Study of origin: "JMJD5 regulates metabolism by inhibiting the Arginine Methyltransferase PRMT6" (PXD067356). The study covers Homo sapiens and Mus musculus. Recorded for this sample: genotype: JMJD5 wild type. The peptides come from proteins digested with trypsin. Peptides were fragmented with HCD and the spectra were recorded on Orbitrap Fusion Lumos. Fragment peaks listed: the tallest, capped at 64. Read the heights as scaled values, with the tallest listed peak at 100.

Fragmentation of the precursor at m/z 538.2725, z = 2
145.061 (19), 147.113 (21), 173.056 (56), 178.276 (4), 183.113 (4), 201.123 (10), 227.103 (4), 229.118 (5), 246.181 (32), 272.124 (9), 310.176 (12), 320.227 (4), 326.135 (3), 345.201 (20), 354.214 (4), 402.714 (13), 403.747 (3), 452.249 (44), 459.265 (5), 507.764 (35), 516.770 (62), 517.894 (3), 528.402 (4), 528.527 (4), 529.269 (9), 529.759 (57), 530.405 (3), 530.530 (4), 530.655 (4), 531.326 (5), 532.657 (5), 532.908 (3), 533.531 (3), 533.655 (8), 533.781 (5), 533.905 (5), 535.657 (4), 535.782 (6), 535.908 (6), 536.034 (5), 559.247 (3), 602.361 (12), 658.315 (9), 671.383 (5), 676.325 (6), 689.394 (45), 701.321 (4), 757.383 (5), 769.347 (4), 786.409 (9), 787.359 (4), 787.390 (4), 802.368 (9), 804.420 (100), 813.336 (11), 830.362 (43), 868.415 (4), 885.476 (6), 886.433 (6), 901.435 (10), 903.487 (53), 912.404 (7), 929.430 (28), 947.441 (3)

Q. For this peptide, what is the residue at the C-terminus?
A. Lysine, K.

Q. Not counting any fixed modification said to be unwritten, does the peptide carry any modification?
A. Yes. Reportable: carbamylation on the N-terminus.

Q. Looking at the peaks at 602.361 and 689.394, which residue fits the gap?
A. A gap of 87.033 fits serine (S), residue mass 87.032.

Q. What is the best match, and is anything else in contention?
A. [Carbamyl]-EVDSAREVK
Confidence in the match: 0.90

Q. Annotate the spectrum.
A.
y1: 147.113
y2: 246.181
y4: 531.326
y5: 602.361
y6: 689.394
y6(2+): 345.201
y7: 804.420
y7(2+): 402.714
y8: 903.487
y8(2+): 452.249
b1: 173.056
b2: 272.124
b6: 701.321
b7: 830.362
b8: 929.430
y6-H2O: 671.383
y7-H2O: 786.409
y7-NH3: 787.390
y8-H2O: 885.476
b7-NH3: 813.336
b8-NH3: 912.404
a1: 145.061
a7: 802.368
a8: 901.435
p-H2O(2+): 529.269
p-NH3(2+): 529.759
EV-CO internal: 201.123
EV internal: 229.118

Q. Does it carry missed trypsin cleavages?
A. The sequence shows 1: after R6.